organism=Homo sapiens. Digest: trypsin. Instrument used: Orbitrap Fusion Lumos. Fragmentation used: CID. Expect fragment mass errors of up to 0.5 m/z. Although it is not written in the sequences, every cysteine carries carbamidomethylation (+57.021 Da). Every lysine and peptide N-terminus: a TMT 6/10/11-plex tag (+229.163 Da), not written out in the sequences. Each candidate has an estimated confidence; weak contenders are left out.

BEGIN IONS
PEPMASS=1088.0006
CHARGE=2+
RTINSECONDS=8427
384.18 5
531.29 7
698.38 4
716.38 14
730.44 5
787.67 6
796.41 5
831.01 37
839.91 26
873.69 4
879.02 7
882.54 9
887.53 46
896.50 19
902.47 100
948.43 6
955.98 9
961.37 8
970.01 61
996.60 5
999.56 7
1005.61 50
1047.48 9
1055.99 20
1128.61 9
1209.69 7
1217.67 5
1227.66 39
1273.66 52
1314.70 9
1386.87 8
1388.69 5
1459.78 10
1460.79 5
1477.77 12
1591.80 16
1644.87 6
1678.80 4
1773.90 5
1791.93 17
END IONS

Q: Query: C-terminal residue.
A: Methionine, i.e. M.

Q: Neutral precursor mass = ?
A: 2173.987 Da [(m/z − 1.00728) × 2].

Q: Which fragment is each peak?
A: 384.18 (y3 +FAM(+15.99)), 948.43 (y8), 1047.48 (y9 +V), 1273.66 (y11 +PE), 1388.69 (y12 +D), 716.38 (b4), 902.47 (b6 +AD), 999.56 (b7 +P), 1128.61 (b8 +E), 1227.66 (b9 +V), 1314.70 (b10 +S), 1477.77 (b11 +Y), 1591.80 (b12 +N), 796.41 (b12 2+), 1678.80 (b13 +S), 839.91 (b13 2+), 1791.93 (b14 +I), 896.50 (b14 2+), 970.01 (b15 2+ +F), 1005.61 (b16 2+ +A), 1209.69 (b9-H2O), 831.01 (b13-H2O 2+), 1773.90 (b14-H2O), 887.53 (b14-H2O 2+), 1459.78 (y13 or b11-H2O)

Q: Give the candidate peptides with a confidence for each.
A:
- FSHDADPEVSYNSIFAM(+15.99) (prob. 0.99)

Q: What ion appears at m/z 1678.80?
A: Peak m/z 1678.80 -> b13: the first 13 residues (FSHDADPEVSYNS), charge 1+.